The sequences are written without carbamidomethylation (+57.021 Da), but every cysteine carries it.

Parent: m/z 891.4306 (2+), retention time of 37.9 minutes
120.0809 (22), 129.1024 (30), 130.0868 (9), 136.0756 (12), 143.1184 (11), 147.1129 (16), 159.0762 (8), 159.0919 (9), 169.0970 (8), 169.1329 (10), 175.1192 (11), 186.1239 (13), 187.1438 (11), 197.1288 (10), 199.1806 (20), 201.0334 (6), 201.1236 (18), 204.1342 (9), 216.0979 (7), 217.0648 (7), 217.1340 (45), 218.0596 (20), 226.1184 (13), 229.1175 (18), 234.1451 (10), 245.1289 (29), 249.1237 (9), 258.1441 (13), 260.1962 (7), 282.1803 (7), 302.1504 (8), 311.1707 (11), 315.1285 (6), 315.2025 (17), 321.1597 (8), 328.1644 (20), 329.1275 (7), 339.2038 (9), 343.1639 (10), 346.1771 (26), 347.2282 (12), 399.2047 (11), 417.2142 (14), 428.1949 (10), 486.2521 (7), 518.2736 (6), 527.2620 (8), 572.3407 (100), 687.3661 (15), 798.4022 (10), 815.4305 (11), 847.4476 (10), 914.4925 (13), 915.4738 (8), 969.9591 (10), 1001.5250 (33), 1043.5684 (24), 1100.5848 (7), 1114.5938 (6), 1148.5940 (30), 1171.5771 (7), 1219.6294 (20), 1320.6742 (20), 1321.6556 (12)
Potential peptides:
1. GCPFTAFSVQDPQLSK | 0.99
Precursor mass error: +0.7 ppm
Share of listed intensity explained: 48%
Bond coverage: 12 of 15
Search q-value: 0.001
From protein: Prostaglandin G/H synthase 2 (PTGS2, O19183)
Neutral mass: 1780.847 Da
Order not shown by the fragments: G1-C2, P3-F4, P12-Q13
Peaks accounted for: 147.11: y1, 234.15: y2, 347.23: y3, 572.34: y5, 687.37: y6, 815.43: y7, 914.49: y8, 1001.53: y9, 1148.59: y10, 1219.63: y11, 1320.67: y12, 218.06: b2, 129.10: y1-H2O, 130.09: y1-NH3, 798.40: y7-NH3, 328.16: int PFT-H2O, 339.20: int PQL, 343.16: int VQD, 346.18: int PFT, 417.21: int PFTA, 120.08: imm(F)

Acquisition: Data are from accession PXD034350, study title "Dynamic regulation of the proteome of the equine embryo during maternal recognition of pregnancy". The sample was taken from Equus caballus. The sample: material: embryo (conceptus). The proteins were cleaved with trypsin. Data were collected with HCD fragmentation on Q Exactive HF.